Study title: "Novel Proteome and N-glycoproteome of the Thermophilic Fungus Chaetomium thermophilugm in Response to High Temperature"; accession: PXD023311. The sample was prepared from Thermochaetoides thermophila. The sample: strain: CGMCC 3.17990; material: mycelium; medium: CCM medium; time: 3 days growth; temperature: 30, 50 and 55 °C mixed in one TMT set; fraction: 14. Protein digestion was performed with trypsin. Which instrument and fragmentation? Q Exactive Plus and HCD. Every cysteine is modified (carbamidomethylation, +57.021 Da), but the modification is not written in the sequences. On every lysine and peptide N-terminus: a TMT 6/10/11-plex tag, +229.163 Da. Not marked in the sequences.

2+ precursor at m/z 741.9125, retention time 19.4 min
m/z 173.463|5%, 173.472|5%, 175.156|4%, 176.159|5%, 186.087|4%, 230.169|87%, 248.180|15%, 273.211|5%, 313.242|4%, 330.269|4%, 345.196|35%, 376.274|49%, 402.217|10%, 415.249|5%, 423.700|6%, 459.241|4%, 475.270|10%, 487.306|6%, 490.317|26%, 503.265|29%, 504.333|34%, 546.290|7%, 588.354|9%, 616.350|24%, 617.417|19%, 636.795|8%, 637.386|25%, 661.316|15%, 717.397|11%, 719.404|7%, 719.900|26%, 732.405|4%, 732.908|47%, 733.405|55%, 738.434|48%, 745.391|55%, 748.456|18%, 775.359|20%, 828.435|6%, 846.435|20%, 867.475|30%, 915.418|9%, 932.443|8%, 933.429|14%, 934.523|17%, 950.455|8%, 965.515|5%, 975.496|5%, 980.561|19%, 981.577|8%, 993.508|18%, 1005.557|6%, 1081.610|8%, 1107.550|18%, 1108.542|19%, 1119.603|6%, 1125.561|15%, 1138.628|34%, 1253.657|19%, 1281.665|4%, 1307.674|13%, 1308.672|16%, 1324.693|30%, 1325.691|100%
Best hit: DGTLETFNK 0.99
Elemental formula: C60[13C]8H109N13[15N]2O21; Error: -1.8 ppm; Matched intensity: 57%; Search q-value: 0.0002; Protein: Aconitate hydratase, mitochondrial (CTHT_0062780, G0SE79); Location: 452-460; Organism: Chaetomium thermophilum; Measured neutral mass: 1481.810 Da
Annotation:
m/z 173.463|5% n/a, 173.472|5% n/a, 175.156|4% n/a, 176.159|5% n/a, 186.087|4% n/a, 230.169|87% intact tag, 248.180|15% n/a, 273.211|5% n/a, 313.242|4% n/a, 330.269|4% n/a, 345.196|35% b1, 376.274|49% y1, 402.217|10% b2, 415.249|5% n/a, 423.700|6% n/a, 459.241|4% n/a, 475.270|10% a3, 487.306|6% n/a, 490.317|26% y2, 503.265|29% b3, 504.333|34% n/a, 546.290|7% n/a, 588.354|9% a4, 616.350|24% b4, 617.417|19% n/a, 636.795|8% n/a, 637.386|25% y3, 661.316|15% n/a, 717.397|11% a5, 719.404|7% n/a, 719.900|26% n/a, 732.405|4% n/a, 732.908|47% precursor-H2O^2, 733.405|55% precursor-NH3^2, 738.434|48% y4, 745.391|55% b5, 748.456|18% n/a, 775.359|20% n/a, 828.435|6% b6-H2O, 846.435|20% b6, 867.475|30% y5, 915.418|9% n/a, 932.443|8% n/a, 933.429|14% n/a, 934.523|17% n/a, 950.455|8% n/a, 965.515|5% a7, 975.496|5% b7-H2O, 980.561|19% y6, 981.577|8% n/a, 993.508|18% b7, 1005.557|6% n/a, 1081.610|8% y7, 1107.550|18% b8, 1108.542|19% n/a, 1119.603|6% n/a, 1125.561|15% n/a, 1138.628|34% y8, 1253.657|19% n/a, 1281.665|4% n/a, 1307.674|13% n/a, 1308.672|16% n/a, 1324.693|30% n/a, 1325.691|100% n/a